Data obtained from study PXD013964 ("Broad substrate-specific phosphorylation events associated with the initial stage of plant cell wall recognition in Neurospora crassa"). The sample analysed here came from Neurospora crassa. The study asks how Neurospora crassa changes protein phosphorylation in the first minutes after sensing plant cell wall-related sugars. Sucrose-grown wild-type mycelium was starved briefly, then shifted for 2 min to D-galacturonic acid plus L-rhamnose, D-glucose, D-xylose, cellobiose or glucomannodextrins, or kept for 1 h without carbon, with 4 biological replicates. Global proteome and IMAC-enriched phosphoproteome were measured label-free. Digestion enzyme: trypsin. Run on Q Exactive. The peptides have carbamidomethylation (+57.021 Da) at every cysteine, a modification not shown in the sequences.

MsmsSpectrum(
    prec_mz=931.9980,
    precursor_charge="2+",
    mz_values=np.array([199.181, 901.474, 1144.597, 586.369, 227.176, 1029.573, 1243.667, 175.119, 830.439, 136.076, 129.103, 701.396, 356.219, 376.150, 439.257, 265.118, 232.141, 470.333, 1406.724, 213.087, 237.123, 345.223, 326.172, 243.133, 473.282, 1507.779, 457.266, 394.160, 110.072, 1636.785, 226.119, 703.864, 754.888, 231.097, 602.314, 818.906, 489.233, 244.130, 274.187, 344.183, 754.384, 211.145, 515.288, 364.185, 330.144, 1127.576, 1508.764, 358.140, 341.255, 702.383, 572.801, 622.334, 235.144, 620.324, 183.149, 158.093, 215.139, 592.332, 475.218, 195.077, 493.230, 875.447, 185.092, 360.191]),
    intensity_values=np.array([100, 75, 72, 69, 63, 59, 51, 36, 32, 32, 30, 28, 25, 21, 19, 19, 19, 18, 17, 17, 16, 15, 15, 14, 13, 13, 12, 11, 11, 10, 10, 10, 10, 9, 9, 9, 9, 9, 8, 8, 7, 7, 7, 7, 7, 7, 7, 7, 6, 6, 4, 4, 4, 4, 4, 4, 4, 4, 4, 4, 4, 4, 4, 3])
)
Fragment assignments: 175.12 (y1 +R) | 274.19 (y2 +V) | 345.22 (y3 +A) | 473.28 (y4 +Q) | 586.37 (y5 +L) | 701.40 (y6 +D) | 830.44 (y7 +E) | 901.47 (y8 +A) | 1029.57 (y9 +K) | 515.29 (y9++) | 1144.60 (y10 +D) | 572.80 (y10++) | 1243.67 (y11 +V) | 622.33 (y11++) | 1406.72 (y12 +Y) | 703.86 (y12++) | 1507.78 (y13 +T) | 754.38 (y13++) | 818.91 (y14++ +E) | 875.45 (y15++ +I) | 227.18 (b2 +LI) | 356.22 (b3 +E) | 457.27 (b4 +T) | 620.32 (b5 +Y) | 158.09 (y1-NH3) | 1127.58 (y10-NH3) | 439.26 (b4-H2O) | 602.31 (b5-H2O) | 199.18 (a2) | 592.33 (a5) | 213.09 (internal ET-H2O) | 215.14 (internal IE-CO) | 231.10 (internal ET) | 237.12 (internal TY-CO) | 243.13 (internal IE) | 244.13 (internal DK) | 265.12 (internal TY) | 326.17 (internal IET-H2O) | 344.18 (internal IET) | 364.19 (internal TYV) | 376.15 (internal ETY-H2O) | 394.16 (internal ETY) | 493.23 (internal ETYV) | 136.08 (imm. Y) | 754.89 (y13++ isotope)
Leading candidate: LIETYVDKAEDLQAVR
Match confidence: 99%
Next best: -
Elemental formula: C82H135N21O28
Calculated monoisotopic mass: 1861.9785 Da
Precursor error: +1.6 ppm
Cleavages seen: 15 of 15
Source protein: Exportin-1 (NCU01820, Q7RWC2)
Measured neutral mass: 1861.981 Da